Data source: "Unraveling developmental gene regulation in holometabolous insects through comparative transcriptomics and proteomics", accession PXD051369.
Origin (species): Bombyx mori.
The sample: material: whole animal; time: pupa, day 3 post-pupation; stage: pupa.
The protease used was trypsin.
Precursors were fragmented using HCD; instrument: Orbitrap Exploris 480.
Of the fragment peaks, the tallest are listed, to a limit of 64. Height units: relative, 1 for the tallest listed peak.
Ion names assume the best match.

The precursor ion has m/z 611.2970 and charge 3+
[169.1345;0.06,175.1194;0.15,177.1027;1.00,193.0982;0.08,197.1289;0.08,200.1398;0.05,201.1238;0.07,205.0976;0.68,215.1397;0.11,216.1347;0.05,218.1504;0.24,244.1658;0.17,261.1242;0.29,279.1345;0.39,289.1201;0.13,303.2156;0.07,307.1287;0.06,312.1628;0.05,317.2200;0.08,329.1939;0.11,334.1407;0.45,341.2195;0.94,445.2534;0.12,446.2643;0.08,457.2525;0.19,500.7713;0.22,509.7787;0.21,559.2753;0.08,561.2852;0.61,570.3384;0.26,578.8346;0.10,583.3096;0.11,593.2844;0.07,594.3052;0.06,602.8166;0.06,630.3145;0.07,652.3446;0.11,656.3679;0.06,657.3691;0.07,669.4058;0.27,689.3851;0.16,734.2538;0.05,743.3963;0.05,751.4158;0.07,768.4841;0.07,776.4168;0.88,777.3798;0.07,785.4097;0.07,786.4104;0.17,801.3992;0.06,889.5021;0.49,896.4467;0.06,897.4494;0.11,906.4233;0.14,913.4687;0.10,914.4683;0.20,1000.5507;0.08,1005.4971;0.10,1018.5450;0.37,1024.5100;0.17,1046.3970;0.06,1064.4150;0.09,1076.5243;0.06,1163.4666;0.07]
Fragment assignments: 175.1194 -> y1 +R, 329.1939 -> y3 +GP, 457.2525 -> y4 +Q, 570.3384 -> y5 +I, 669.4058 -> y6 +V, 768.4841 -> y7 +V, 734.2538 -> b6, 1064.4150 -> b10, 1163.4666 -> b11 +V, 312.1628 -> y3-NH3, 1046.3970 -> b10-H2O, 193.0982 -> a2
Putative IDs:
1. GYSC(cam)HETGTAVVIQGPR (90%)
Calculated monoisotopic mass: 1830.8683 Da
Error: +0.5 ppm
Explained intensity: 12%
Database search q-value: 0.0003
Taxon: Bombyx mori
Neutral mass: 1830.869 Da
Order taken from the database: G1-E6, T7-A10, G15-P16